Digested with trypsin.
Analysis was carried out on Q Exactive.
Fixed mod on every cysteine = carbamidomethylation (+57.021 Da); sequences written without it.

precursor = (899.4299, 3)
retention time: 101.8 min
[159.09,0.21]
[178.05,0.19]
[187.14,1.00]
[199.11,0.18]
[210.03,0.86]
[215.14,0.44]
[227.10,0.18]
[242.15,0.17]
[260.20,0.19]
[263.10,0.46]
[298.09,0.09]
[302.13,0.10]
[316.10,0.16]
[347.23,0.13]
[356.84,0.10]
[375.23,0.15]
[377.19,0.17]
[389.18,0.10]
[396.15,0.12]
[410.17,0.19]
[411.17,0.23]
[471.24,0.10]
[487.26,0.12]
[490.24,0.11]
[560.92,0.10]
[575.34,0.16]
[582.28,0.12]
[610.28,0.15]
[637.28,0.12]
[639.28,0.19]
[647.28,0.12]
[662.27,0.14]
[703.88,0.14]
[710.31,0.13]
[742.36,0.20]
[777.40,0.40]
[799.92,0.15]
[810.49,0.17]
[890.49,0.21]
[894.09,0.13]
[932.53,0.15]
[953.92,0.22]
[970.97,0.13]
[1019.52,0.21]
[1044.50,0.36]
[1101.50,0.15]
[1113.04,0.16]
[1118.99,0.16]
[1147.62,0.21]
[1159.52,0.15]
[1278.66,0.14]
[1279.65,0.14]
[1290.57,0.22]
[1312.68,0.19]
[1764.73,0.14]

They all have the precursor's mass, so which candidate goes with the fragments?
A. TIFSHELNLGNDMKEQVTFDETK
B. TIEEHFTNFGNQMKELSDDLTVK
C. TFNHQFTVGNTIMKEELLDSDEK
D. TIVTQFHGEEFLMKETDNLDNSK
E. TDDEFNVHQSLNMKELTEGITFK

B: TIEEHFTNFGNQMKELSDDLTVK.

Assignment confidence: 99%
Assignments: {"y3": 347.23, "y5": 575.34, "y7": 777.40, "y8": 890.49, "y9": 1019.52, "y10": 1147.62, "y11": 1278.66, "b2": 215.14, "b5": 610.28, "b11": 1290.57, "b19++": 1118.99, "b9-H2O": 1101.50, "b10-NH3": 1159.52, "b11-NH3++": 637.28, "a2": 187.14, "a5": 582.28, "internal MKE": 389.18, "internal EEH": 396.15, "y11 iso1": 1279.65}